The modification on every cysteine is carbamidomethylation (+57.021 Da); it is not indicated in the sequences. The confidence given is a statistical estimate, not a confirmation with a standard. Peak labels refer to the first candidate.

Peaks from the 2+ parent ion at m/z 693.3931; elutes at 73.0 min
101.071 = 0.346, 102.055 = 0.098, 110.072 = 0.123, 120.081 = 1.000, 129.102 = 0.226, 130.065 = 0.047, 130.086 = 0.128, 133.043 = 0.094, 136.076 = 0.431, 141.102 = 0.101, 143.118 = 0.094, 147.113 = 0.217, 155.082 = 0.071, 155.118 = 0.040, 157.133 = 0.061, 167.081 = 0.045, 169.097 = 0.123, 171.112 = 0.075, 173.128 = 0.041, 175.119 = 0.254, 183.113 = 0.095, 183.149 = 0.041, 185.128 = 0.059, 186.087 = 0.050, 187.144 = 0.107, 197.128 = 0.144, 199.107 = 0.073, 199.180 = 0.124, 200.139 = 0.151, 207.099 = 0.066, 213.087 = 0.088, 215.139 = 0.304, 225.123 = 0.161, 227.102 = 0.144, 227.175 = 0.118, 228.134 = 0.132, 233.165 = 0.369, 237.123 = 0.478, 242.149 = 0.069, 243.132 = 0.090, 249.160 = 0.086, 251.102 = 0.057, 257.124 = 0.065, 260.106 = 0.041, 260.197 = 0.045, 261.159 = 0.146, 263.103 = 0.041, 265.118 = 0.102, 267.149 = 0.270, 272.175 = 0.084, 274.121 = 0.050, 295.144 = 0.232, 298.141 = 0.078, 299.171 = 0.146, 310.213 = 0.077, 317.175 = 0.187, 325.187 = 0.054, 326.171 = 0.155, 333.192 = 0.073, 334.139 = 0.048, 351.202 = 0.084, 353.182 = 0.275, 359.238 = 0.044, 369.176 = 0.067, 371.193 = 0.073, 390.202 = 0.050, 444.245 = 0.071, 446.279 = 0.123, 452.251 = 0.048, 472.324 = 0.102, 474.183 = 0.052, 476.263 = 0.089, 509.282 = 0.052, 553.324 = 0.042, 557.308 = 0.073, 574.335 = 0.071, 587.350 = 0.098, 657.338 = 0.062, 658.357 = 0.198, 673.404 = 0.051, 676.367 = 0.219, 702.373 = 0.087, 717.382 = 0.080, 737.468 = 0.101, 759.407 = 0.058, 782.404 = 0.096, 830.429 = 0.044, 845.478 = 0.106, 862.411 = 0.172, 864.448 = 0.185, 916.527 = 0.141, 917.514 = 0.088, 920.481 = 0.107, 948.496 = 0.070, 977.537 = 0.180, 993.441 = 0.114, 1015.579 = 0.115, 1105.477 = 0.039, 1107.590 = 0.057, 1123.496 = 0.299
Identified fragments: 101.071 immonium Q, 102.055 a1, 129.102 y1-H2O, 130.086 y1-NH3, 147.113 y1, 215.139 a2, 225.123 b2-H2O, 243.132 b2, 260.197 y2, 353.182 b3-H2O, 371.193 b3, 446.279 y3, 452.251 b4-H2O, 557.308 y4-NH3, 574.335 y4, 673.404 y5, 916.527 y8
ID: ELQVATAVQWIK (99%)
Modified residues: none
Chemical formula: C64H104N16O18
Monoisotopic mass: 1384.7715 Da
Precursor mass error: +0.1 ppm
Share of listed intensity explained: 20%
Cleavages seen: 8 of 11
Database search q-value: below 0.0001
Neutral mass: 1384.772 Da
Probably co-isolated: FLEMCDDLLAR, 2+, precursor 691.83. Ions: 175.119 y1, 261.159 b2, 359.238 y3, 390.202 b3, 472.324 y4, 587.350 y5, 702.373 y6, 862.411 y7

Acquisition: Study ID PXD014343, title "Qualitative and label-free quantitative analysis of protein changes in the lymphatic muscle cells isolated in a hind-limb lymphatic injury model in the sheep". The sample material stems from Ovis aries. The sample: material: primary lymphatic muscle cells (cultured); medium: DMEM high glucose with 10% fetal bovine serum; pooling: cells pooled from three sheep by leg of origin. Digestion protease: trypsin. Acquired on Q Exactive.